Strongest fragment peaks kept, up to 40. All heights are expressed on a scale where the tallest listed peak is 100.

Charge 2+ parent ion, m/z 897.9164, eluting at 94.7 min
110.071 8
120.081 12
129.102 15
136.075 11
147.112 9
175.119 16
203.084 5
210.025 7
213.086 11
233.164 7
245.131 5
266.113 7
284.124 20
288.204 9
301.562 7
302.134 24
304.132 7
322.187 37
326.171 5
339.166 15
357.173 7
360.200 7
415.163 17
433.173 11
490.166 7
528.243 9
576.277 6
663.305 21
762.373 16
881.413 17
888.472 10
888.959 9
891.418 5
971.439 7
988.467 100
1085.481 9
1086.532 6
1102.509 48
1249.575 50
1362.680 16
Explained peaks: 175.119 (y1 +R), 360.200 (y3 +AN), 576.277 (y5 +SE), 663.305 (y6 +S), 762.373 (y7 +V), 891.418 (y8 +E), 988.467 (y9 +P), 1102.509 (y10 +N), 1249.575 (y11 +F), 1362.680 (y12 +L), 302.134 (b3 +ETA), 433.173 (b4 +M), 971.439 (y9-17), 1085.481 (y10-17), 213.086 (b2-18), 284.124 (b3-18), 415.163 (b4-18), 528.243 (b5-18), 203.084 (internal AM), 245.131 (internal ML), 304.132 (internal TAM), 326.171 (internal PEV), 120.081 (Imm-F)
Candidates:
  ETAMLFNPEVSSEANR	near certain, 99%
Monoisotopic mass: 1793.8254 Da | Bonds covered: 11 of 15 | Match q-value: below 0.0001 | Source protein: Peptidase M1 membrane alanine aminopeptidase domain-containing protein (DPMN_005039, A0A9D4RWG0) | Protein positions: 22-37

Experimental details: Sample organism: Dreissena rostriformis bugensis. Conditions of this sample: material: digestive gland. The protease here was trypsin. Recorded on Q Exactive HF-X.